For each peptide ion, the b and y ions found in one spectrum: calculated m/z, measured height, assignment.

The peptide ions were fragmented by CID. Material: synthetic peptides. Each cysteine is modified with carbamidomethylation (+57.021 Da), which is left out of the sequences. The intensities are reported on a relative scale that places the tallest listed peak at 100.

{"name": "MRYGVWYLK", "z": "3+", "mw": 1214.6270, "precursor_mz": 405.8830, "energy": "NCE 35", "peaks": [[609.34, 100.0, "y4"], [305.17, 81.9, "y4++"], [304.15, 52.5, "b5++"], [607.30, 51.2, "b5"], [423.26, 42.2, "y3"], [397.19, 35.6, "b6++"], [542.80, 28.5, "y8++"], [383.22, 22.9, "y6++"], [508.23, 17.6, "b4"], [464.75, 11.5, "y7++"], [535.27, 9.8, "b8++"], [478.73, 6.6, "b7++"], [260.20, 5.8, "y2"], [288.15, 5.1, "b2"], [354.71, 5.1, "y5++"], [147.11, 3.4, "y1"], [212.13, 2.6, "y3++"], [254.62, 2.6, "b4++"], [793.38, 2.1, "b6"], [451.21, 1.8, "b3"], [708.41, 1.4, "y5"], [226.11, 0.9, "b3++"], [956.44, 0.7, "b7"], [765.43, 0.4, "y6"], [144.58, 0.3, "b2++"], [928.49, 0.3, "y7"]]}

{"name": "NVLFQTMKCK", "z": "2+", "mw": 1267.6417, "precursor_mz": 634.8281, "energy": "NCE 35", "peaks": [[942.45, 100.0, "y7"], [528.27, 84.0, "y8++"], [1055.54, 71.0, "y8"], [795.39, 38.1, "y6"], [327.20, 34.9, "b3"], [667.33, 33.1, "y5"], [307.14, 19.7, "y2"], [602.33, 17.0, "b5"], [214.12, 15.7, "b2"], [577.81, 15.5, "y9++"], [566.28, 15.1, "y4"], [471.73, 14.3, "y7++"], [1122.54, 10.9, "b9"], [435.24, 10.8, "y3"], [834.42, 6.7, "b7"], [703.38, 6.3, "b6"], [474.27, 6.3, "b4"], [962.51, 2.6, "b8"], [398.20, 2.4, "y6++"], [561.78, 2.0, "b9++"], [481.76, 0.5, "b8++"], [334.17, 0.3, "y5++"], [1154.61, 0.1, "y9"]]}

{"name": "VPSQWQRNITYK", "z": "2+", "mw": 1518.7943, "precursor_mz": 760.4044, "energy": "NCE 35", "peaks": [[710.87, 100.0, "y11++"], [1109.59, 46.2, "b9"], [1210.63, 41.8, "b10"], [1373.70, 22.5, "b11"], [662.34, 22.1, "y10++"], [310.18, 21.2, "y2"], [687.35, 19.1, "b11++"], [411.22, 17.5, "y3"], [1108.59, 14.6, "y8"], [922.51, 13.2, "y7"], [1323.68, 12.3, "y10"], [794.45, 10.5, "y6"], [996.50, 10.2, "b8"], [638.35, 9.3, "y5"], [618.83, 9.1, "y9++"], [882.46, 8.1, "b7"], [555.30, 6.8, "b9++"], [524.31, 5.0, "y4"], [412.22, 4.8, "b4"], [726.36, 4.6, "b6"], [598.30, 3.1, "b5"], [1236.65, 2.9, "y9"], [554.80, 1.3, "y8++"], [441.73, 1.2, "b7++"], [284.16, 0.9, "b3"], [1420.73, 0.9, "y11"]]}

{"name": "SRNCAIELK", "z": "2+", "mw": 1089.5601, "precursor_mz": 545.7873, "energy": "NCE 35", "peaks": [[831.38, 100.0, "b7"], [944.46, 36.4, "b8"], [260.20, 30.7, "y2"], [702.34, 19.2, "b6"], [518.21, 9.1, "b4"], [416.19, 7.7, "b7++"], [589.25, 6.8, "b5"], [389.24, 6.5, "y3"], [847.43, 5.1, "y7"], [472.73, 4.6, "b8++"], [502.27, 4.3, "y8++"], [502.32, 4.3, "y4"], [358.18, 2.1, "b3"], [573.36, 1.8, "y5"], [733.39, 1.5, "y6"], [244.14, 1.5, "b2"], [351.67, 1.4, "b6++"], [295.13, 1.3, "b5++"], [424.22, 1.2, "y7++"], [287.18, 1.0, "y5++"], [259.61, 0.6, "b4++"]]}

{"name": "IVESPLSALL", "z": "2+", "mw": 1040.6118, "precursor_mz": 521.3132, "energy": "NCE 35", "peaks": [[910.52, 100.0, "b9"], [639.37, 30.0, "b6"], [797.44, 21.7, "b8"], [245.19, 21.4, "y2"], [403.26, 20.3, "y4"], [726.40, 13.5, "b7"], [213.16, 9.9, "b2"], [316.22, 8.4, "y3"], [829.47, 7.7, "y8"], [342.20, 5.6, "b3"], [429.23, 5.5, "b4"], [928.53, 4.2, "y9"], [700.42, 3.2, "y7"], [613.39, 2.4, "y6"], [526.29, 1.3, "b5"], [516.34, 1.2, "y5"]]}

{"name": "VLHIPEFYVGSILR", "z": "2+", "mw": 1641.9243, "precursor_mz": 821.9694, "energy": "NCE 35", "peaks": [[1180.64, 100.0, "y10"], [350.22, 32.3, "b3"], [463.30, 26.7, "b4"], [715.89, 18.5, "y12++"], [1293.72, 7.7, "y11"], [954.54, 6.6, "y8"], [836.47, 3.1, "b7"], [590.82, 2.7, "y10++"], [545.34, 2.0, "y5"], [807.47, 1.7, "y7"], [772.44, 1.6, "y13++"], [644.41, 1.2, "y6"], [1083.58, 1.1, "y9"], [1098.60, 1.1, "b9"], [999.53, 0.9, "b8"], [647.36, 0.9, "y11++"], [488.32, 0.9, "y4"], [689.40, 0.8, "b6"], [1468.82, 0.6, "b13"], [1155.62, 0.5, "b10"], [1430.78, 0.5, "y12"], [560.36, 0.5, "b5"], [418.74, 0.3, "b7++"], [401.29, 0.2, "y3"], [1355.74, 0.2, "b12"], [288.20, 0.2, "y2"], [404.24, 0.2, "y7++"], [1242.65, 0.2, "b11"], [578.31, 0.1, "b10++"], [542.30, 0.1, "y9++"], [734.91, 0.1, "b13++"], [500.27, 0.1, "b8++"], [678.37, 0.1, "b12++"]]}

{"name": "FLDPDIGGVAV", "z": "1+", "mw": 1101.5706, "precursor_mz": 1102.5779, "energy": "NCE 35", "peaks": [[914.46, 100.0, "b9"], [985.50, 60.7, "b10"], [727.40, 26.1, "y8"], [701.35, 22.5, "b6"], [842.43, 8.8, "y9"], [758.37, 6.3, "b7"], [815.39, 4.9, "b8"], [588.27, 2.2, "b5"], [515.32, 1.4, "y6"], [473.24, 1.1, "b4"], [376.19, 0.5, "b3"], [402.23, 0.1, "y5"], [630.35, 0.1, "y7"]]}

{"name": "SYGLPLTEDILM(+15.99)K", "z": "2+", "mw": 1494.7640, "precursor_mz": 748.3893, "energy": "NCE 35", "peaks": [[1075.57, 100.0, "y9"], [308.12, 17.8, "b3"], [538.29, 17.3, "y9++"], [421.21, 13.9, "b4"], [251.10, 5.1, "b2"], [865.43, 5.1, "y7"], [1245.68, 5.0, "y11"], [623.34, 4.9, "y11++"], [635.34, 2.8, "y5"], [764.39, 2.7, "y6"], [594.83, 2.3, "y10++"], [631.34, 1.8, "b6"], [978.52, 1.8, "y8"], [1349.67, 1.7, "b12"], [407.23, 1.6, "y3"], [1202.63, 1.1, "b11"], [732.39, 1.1, "b7"], [1089.55, 1.0, "b10"], [518.26, 0.7, "b5"], [520.32, 0.7, "y4"], [294.15, 0.6, "y2"], [1188.65, 0.5, "y10"], [976.46, 0.4, "b9"], [861.44, 0.4, "b8"], [433.22, 0.1, "y7++"], [1408.74, 0.1, "y12"]]}

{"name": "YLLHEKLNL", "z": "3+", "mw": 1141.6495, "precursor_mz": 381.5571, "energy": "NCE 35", "peaks": [[433.76, 100.0, "y7++"], [490.30, 47.0, "y8++"], [359.23, 12.5, "y3"], [277.15, 12.1, "b2"], [506.28, 5.6, "b8++"], [616.37, 5.4, "y5"], [132.10, 3.7, "y1"], [264.15, 3.3, "b4++"], [328.67, 2.3, "b5++"], [487.32, 1.4, "y4"], [449.26, 1.4, "b7++"], [246.14, 1.0, "y2"], [527.30, 0.7, "b4"], [753.43, 0.4, "y6"], [392.72, 0.3, "b6++"], [244.17, 0.2, "y4++"], [897.52, 0.2, "b7"], [656.34, 0.1, "b5"], [784.44, 0.1, "b6"]]}